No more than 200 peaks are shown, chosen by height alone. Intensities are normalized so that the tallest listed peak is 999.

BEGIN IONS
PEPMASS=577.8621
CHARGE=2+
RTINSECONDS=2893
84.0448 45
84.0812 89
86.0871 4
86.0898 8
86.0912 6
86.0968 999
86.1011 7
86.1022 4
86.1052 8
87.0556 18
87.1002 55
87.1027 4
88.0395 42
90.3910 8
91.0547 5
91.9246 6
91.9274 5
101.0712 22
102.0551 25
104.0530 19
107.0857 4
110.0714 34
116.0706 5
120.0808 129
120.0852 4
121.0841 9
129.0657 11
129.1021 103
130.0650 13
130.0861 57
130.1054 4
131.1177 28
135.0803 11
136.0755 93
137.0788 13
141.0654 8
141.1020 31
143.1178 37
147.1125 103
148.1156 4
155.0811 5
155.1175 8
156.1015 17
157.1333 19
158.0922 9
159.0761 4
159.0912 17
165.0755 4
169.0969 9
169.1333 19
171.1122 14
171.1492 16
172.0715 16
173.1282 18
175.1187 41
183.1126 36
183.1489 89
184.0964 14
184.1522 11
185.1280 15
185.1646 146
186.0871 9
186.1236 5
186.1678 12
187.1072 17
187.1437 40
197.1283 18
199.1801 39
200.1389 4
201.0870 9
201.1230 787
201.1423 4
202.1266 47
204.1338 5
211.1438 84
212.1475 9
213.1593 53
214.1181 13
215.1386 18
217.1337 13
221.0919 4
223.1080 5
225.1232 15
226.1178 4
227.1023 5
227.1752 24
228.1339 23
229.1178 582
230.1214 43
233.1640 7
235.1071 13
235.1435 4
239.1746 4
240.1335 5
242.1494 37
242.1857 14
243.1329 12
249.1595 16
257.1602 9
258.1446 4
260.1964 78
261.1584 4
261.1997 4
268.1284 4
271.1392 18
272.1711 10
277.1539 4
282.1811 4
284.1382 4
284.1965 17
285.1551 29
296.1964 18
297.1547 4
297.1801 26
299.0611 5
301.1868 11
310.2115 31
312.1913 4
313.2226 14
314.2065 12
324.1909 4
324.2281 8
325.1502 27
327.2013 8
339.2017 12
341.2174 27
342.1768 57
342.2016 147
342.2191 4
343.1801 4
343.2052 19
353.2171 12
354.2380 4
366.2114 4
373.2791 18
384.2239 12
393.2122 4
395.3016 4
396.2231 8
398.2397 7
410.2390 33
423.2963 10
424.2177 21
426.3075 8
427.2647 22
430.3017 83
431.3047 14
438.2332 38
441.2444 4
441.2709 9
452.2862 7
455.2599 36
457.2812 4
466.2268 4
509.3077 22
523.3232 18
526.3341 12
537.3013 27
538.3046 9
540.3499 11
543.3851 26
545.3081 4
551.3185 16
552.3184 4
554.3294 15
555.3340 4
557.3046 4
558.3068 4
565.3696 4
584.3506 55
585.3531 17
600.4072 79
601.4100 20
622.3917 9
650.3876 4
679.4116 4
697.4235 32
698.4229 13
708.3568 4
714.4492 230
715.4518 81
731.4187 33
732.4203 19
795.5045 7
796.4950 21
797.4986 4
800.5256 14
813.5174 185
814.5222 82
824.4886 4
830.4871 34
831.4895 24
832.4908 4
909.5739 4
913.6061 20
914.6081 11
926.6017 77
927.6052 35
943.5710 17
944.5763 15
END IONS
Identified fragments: 84.0812 immonium K-NH3; 86.0968 immonium L/I; 87.0556 immonium N; 88.0395 a1; 129.1021 y1-H2O; 130.0861 y1-NH3; 130.1054 y1-H2O isotope; 143.1178 internal-GL-CO; 147.1125 y1; 148.1156 y1 isotope; 171.1122 internal-GL; 172.0715 internal-NG; 185.1646 internal-LV-CO; 186.1236 internal-VN-CO; 186.1678 internal-LV-CO isotope; 199.1801 internal-LL-CO; 201.1230 a2; 202.1266 a2 isotope; 213.1593 internal-LV; 214.1181 internal-VN; 227.1752 internal-LL; 228.1339 internal-GLG; 229.1178 b2; 230.1214 b2 isotope; 242.1857 y2-H2O; 260.1964 y2; 261.1997 y2 isotope; 271.1392 internal-VNG; 284.1965 internal-LGI; 285.1551 internal-NGL; 314.2065 a3; 324.1909 b3-H2O; 327.2013 internal-LVN; 341.2174 internal-GLGI; 342.1768 internal-NGLG; 342.2016 b3; 342.2191 internal-GLGI isotope; 343.1801 internal-NGLG isotope; 343.2052 b3 isotope; 373.2791 y3; 384.2239 internal-LVNG; 430.3017 y4; 431.3047 y4 isotope; 441.2709 b4; 537.3013 b5-H2O; 538.3046 b5-H2O isotope; 543.3851 y5; 600.4072 y6; 601.4100 y6 isotope; 697.4235 y7-NH3; 698.4229 y7-NH3 isotope; 714.4492 y7; 715.4518 y7 isotope; 796.4950 y8-NH3; 797.4986 y8-NH3 isotope; 813.5174 y8; 814.5222 y8 isotope; 909.5739 y9-NH3; 926.6017 y9; 927.6052 y9 isotope
Putative peptide: DLLVNGLGILK
Estimated confidence: 0.99
PTMs: none; Chemical formula: C53H95N13O15; Theoretical neutral mass: 1153.7071 Da; Precursor error: +2.2 ppm; Explained intensity: 69%; Bond coverage: 9 of 10; Stretches of unproven order: D1-L2

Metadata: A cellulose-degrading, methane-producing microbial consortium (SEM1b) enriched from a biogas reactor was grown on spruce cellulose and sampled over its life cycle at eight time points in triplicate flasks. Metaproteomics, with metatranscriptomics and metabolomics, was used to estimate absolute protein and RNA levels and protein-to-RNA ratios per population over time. Experimental condition: organism: SEM1b microbial consortium (Ruminiclostridium thermocellum, Coprothermobacter proteolyticus, Methanothermobacter thermautotrophicus and others); material: cells from culture; medium: spruce cellulose medium; time: 13 h. The digestion used trypsin. Instrument and fragmentation method: Q Exactive, HCD.